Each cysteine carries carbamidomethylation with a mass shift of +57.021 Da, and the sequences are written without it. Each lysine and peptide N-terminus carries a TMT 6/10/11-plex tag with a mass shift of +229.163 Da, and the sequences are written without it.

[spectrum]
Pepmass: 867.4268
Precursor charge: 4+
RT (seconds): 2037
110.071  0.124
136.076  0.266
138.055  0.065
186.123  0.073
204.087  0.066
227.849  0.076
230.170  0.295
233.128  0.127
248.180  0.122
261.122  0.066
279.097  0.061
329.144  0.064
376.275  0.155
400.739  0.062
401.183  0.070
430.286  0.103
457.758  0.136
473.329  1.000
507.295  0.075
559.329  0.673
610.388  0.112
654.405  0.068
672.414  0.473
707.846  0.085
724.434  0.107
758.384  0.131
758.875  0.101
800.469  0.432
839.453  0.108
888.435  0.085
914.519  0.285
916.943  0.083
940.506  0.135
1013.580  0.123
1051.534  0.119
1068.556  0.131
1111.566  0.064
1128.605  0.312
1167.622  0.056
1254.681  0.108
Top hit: SIEIQNVDVYDEGPYTCSVQTDNHPK
Posterior probability: 0.99
Other candidates: nothing close
Modifications: only the fixed ones
Theoretical neutral mass: 3465.6764 Da
Precursor error: +0.5 ppm
Organism: Homo sapiens
Peak annotations: 473.329: y2+, 559.329: b3+, 672.414: b4+, 800.469: b5+, 1128.605: b8+, 230.170: intact tag, 914.519: b6+, 136.076: imm. Y, 376.275: y1+, 940.506: y6+, 758.384: y11++, 1068.556: y7+, 233.128: int(PY-CO), 110.071: imm. H, 1013.580: b7+, 1051.534: y7-NH3+, 610.388: y3+, 1254.681: y9+, 839.453: y5+, 724.434: y4+, 430.286: b2+, 707.846: y10++, 888.435: y13++, 916.943: y14++, 654.405: b4-H2O+, 261.122: int(PY), 1111.566: b8-NH3+, 329.144: int(NVD), 279.097: int(YD), 1167.622: y8+

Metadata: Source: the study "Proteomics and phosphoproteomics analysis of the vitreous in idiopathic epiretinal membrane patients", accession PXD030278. Species: Homo sapiens. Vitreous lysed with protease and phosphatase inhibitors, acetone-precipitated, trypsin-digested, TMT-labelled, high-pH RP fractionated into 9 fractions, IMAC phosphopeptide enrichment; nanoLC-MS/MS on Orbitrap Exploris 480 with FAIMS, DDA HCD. The sample: material: vitreous humor. Protease for the digest: trypsin. How were the spectra acquired? On Orbitrap Exploris 480, using HCD.